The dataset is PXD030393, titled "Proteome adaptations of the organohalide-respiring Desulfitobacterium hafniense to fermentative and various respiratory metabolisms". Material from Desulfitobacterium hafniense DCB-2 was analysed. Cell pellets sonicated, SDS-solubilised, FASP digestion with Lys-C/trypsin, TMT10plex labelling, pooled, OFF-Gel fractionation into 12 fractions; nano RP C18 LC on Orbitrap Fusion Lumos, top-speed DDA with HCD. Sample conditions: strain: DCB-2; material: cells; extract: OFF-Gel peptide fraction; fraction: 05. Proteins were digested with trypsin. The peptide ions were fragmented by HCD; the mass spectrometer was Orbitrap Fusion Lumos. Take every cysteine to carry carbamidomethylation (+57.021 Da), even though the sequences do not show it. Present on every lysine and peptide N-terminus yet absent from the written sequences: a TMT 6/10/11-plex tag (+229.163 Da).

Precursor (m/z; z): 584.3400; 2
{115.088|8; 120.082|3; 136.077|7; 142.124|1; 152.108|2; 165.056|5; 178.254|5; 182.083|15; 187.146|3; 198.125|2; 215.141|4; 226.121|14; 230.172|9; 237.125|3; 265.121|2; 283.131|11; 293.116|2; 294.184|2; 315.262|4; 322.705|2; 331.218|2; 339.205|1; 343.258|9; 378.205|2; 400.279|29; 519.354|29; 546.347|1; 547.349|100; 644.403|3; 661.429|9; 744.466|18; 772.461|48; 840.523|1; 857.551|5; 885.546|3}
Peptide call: LGFPQLTY
Chance of being right: 0.99
PTMs: only the fixed ones; Molecular formula: C54[13C]4H87N10[15N]O14; Calculated mass: 1166.6539 Da; Matched intensity: 88%; Backbone bonds with an ion: 7 of 7; Protein match: Electron transfer flavoprotein small subunit (Dhaf_2776, B8FX81); Position in protein: 139-146; Taxon: Desulfitobacterium hafniense; Observed mass: 1166.665 Da
Peak labels: 182.08 [y1] | 283.13 [y2] | 343.26 [b1] | 400.28 [b2] | 547.35 [b3] | 644.40 [b4] | 772.46 [b5] | 885.55 [b6] | 265.12 [y2-H2O] | 378.21 [y3-H2O] | 315.26 [a1] | 519.35 [a3] | 744.47 [a5] | 857.55 [a6] | 187.15 [internal-LT-CO] | 198.13 [internal-PQ-CO] | 215.14 [internal-LT] | 226.12 [internal-PQ] | 339.21 [internal-PQL] | 120.08 [imm F] | 136.08 [imm Y] | 230.17 [tag ion]